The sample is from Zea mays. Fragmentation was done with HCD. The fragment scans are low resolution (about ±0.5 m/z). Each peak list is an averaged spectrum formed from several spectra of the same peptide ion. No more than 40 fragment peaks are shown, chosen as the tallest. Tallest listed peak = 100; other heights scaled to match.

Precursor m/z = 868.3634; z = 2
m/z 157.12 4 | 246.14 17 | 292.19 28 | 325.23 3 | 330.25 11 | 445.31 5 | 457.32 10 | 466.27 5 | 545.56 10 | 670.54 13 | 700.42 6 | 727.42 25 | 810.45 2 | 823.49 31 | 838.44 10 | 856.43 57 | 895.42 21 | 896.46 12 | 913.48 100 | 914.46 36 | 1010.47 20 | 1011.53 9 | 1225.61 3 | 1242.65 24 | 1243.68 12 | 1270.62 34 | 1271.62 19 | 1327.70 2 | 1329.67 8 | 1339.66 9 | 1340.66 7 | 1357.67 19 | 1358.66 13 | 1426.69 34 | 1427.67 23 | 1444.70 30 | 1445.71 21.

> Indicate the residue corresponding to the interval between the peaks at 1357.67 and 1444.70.
Taking the difference yields 87.03, in agreement with serine (S), residue mass 87.03.

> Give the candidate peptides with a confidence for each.
RPDDNEEGPPYSSWS (prob. 99%)

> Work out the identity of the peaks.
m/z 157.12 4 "?" | 246.14 17 "?" | 292.19 28 "y2" | 325.23 3 "?" | 330.25 11 "?" | 445.31 5 "?" | 457.32 10 "b8^2" | 466.27 5 "?" | 545.56 10 "?" | 670.54 13 "b12-H2O^2" | 700.42 6 "?" | 727.42 25 "b6" | 810.45 2 "?" | 823.49 31 "y7" | 838.44 10 "b7-H2O" | 856.43 57 "b7" | 895.42 21 "b8-H2O" | 896.46 12 "?" | 913.48 100 "b8" | 914.46 36 "b8 M+1" | 1010.47 20 "b9" | 1011.53 9 "b9 M+1" | 1225.61 3 "?" | 1242.65 24 "a11" | 1243.68 12 "?" | 1270.62 34 "b11" | 1271.62 19 "b11 M+1" | 1327.70 2 "?" | 1329.67 8 "a12" | 1339.66 9 "b12-H2O" | 1340.66 7 "?" | 1357.67 19 "b12" | 1358.66 13 "b12 M+1" | 1426.69 34 "b13-H2O" | 1427.67 23 "?" | 1444.70 30 "b13" | 1445.71 21 "b13 M+1".